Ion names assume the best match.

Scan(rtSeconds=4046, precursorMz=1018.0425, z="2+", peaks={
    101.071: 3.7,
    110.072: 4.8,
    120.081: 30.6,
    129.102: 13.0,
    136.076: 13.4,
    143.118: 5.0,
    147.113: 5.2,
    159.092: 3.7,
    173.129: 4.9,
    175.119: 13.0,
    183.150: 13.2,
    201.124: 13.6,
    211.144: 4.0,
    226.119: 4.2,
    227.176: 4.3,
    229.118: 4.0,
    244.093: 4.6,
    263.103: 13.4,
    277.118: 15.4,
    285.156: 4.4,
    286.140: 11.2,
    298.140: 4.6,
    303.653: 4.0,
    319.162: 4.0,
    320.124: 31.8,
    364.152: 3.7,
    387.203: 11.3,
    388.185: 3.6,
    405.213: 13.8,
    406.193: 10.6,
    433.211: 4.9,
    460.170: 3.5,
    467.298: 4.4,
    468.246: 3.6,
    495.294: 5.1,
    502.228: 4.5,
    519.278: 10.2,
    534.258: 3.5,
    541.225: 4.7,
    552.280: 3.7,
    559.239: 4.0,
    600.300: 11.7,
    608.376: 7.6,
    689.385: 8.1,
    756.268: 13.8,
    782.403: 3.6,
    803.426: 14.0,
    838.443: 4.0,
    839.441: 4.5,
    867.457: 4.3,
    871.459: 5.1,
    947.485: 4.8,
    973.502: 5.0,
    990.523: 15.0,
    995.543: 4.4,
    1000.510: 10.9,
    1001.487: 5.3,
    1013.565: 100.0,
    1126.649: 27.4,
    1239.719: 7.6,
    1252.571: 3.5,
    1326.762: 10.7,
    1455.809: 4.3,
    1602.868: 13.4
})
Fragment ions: y1 +K 147.113, y3 +GD 319.162, y4 +S 406.193, y5 +L 519.278, y7 +GL 689.385, y8 +N 803.426, y10 +PI 1013.565, y11 +L 1126.649, y13 +SL 1326.762, y14 +E 1455.809, y15 +F 1602.868, b2 +FD 263.103, b3 +G 320.124, b4 +I 433.211, y1-H2O 129.102, y4-H2O 388.185, a4 405.213, int(SL-CO) 173.129, int(LP-CO) 183.150, int(SL) 201.124, int(LP) 211.144, int(LL) 227.176, int(FE) 277.118, int(ING) 285.156, int(DGI) 286.140, int(FES) 364.152, int(PINGL) 495.294, int(PINGLL) 608.376, Imm-F 120.081
Possible sequences:
1) FDGIFESLLPINGLLSGDK [99%]
Modifications: none | Intensity explained: 66% | Bond coverage: 13 of 18 | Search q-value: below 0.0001 | Source protein: Epidermal growth factor receptor substrate 15-like 1 (EPS15L1, Q9UBC2) | Location: 131-149 | Neutral mass: 2034.070 Da

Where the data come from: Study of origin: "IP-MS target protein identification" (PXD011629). Protease for the digest: trypsin. Fragmentation: HCD.